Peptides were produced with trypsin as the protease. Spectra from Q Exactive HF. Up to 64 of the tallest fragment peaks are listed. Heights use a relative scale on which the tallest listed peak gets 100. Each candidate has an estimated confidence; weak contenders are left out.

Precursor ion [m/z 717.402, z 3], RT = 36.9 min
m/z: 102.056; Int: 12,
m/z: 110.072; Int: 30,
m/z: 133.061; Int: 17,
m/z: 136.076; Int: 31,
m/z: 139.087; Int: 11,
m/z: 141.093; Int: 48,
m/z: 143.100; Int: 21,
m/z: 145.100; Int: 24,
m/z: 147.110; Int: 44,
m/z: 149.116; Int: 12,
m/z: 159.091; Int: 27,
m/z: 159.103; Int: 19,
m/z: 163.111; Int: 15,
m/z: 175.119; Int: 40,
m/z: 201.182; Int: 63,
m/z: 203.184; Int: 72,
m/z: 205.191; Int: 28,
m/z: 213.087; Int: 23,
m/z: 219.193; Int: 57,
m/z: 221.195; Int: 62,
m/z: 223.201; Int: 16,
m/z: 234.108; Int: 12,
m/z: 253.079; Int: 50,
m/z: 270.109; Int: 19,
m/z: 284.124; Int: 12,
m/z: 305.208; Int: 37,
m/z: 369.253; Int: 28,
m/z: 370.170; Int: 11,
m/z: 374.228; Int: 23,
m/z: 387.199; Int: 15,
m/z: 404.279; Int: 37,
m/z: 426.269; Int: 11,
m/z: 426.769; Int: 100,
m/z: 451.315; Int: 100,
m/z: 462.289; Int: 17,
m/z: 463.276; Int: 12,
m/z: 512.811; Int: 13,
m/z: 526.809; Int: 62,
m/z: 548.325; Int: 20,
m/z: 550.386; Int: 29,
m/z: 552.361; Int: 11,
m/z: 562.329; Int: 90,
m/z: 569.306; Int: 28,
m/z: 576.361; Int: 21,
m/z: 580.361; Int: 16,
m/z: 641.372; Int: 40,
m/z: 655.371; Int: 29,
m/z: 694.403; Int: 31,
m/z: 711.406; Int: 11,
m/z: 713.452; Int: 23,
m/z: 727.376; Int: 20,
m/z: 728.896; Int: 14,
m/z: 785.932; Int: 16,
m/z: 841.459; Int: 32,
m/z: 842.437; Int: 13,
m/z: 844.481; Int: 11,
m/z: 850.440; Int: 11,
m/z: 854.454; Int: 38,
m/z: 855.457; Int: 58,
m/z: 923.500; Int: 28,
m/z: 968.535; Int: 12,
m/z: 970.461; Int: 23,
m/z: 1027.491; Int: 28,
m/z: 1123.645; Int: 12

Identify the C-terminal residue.
Lysine, K.

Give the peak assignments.
imm E at 102.056; imm W at 159.091; cleaved tag at 305.208; b1^2 at 369.253; b2^2 at 426.769; y1 at 451.315; b3^2 at 462.289; b4^2 at 526.809; b5^2 at 562.329; y2 at 580.361; b6^2 at 655.371; y3 at 694.403; parent-H2O^3 at 711.406; b7^2 at 728.896; b8^2 at 785.932; y4 at 841.459; b9^2 at 850.440; b5 at 1123.645

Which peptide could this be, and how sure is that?
[+304.2054]-K[+304.2054]DAEAWFNEK[+304.2054] (secure)

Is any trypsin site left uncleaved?
Cleavage was missed after K1, for a total of 1.

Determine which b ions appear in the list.
b1, b2, b3, b4, b5, b6, b7, b8 and b9.

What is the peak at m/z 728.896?
m/z 728.896 is b7^2: the first 7 residues (KDAEAWF), charge 2+.

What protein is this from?
Keratin, type I cytoskeletal 10 (KRT10, P13645, Homo sapiens), residues 334 to 343.